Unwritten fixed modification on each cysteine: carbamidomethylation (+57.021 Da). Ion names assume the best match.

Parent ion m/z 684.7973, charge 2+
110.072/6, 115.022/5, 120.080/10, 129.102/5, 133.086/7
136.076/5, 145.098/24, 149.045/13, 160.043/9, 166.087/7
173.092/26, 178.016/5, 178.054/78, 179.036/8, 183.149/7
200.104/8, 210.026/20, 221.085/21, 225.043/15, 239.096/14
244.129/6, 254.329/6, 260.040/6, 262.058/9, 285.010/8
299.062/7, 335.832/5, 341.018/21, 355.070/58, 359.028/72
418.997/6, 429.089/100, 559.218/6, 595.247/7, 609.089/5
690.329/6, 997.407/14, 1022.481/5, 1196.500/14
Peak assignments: 166.087 (y1 +F) | 595.247 (y4 +HYE) | 997.407 (y7 +CLE) | 1196.500 (y9 +AQ) | 173.092 (b2 +TA) | 244.129 (b3 +A) | 145.098 (a2) | 110.072 (immonium H) | 120.080 (immonium F) | 136.076 (immonium Y)
Peptide matches:
1. TAAQCLEHYEF	likely, 80%
Precursor neutral mass: 1367.580 Da

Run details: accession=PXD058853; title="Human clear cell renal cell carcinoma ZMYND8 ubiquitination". The sample derives from Homo sapiens. Proteins were digested with trypsin. Instrument | LTQ Orbitrap Elite. The software merged each recognised isotope cluster into one peak at charge 1.